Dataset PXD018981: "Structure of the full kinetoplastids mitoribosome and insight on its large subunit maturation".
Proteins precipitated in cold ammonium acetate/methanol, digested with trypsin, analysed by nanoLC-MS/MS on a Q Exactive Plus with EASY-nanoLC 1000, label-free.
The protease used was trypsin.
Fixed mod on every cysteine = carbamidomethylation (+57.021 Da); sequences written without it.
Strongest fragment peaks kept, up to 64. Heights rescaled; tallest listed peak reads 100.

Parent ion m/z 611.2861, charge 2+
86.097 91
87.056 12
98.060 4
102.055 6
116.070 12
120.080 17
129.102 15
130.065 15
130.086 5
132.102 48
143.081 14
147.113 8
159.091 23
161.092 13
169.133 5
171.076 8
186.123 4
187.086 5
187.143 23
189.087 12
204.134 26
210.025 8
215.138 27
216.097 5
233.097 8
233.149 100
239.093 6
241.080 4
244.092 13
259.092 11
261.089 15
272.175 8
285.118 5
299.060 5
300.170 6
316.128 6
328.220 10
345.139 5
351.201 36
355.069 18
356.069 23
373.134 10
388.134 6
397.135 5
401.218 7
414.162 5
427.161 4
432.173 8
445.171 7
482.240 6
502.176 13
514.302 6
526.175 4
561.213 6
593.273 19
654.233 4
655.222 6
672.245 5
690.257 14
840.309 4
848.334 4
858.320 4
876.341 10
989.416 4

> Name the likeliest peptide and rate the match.
STNEEEWLTL
Posterior probability: 99%
Alternative assignments: -

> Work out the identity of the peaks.
132.10 y1, 233.15 y2, 189.09 b2, 432.17 b4, 561.21 b5, 690.26 b6, 876.34 b7, 989.42 b8, 215.14 y2-H2O, 328.22 y3-H2O, 514.30 y4-H2O, 171.08 b2-H2O, 285.12 b3-H2O, 414.16 b4-H2O, 672.25 b6-H2O, 858.32 b7-H2O, 161.09 a2, 848.33 a7, 216.10 internal TN, 241.08 internal EE-H2O, 244.09 internal NE, 259.09 internal EE, 272.18 internal WL-CO, 300.17 internal WL, 316.13 internal EW, 345.14 internal TNE, 373.13 internal NEE, 388.13 internal EEE, 401.22 internal WLT, 427.16 internal EEW-H2O, 445.17 internal EEW, 502.18 internal NEEE, 86.10 imm. L/I, 87.06 imm. N, 102.06 imm. E, 159.09 imm. W

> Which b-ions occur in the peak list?
b2, b4, b5, b6, b7 and b8.

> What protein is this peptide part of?
Uncharacterized protein (ECC02_000001, A0A7J6YJP9, Trypanosoma cruzi), residues 472 to 481; number of other genes with the same peptide: 3.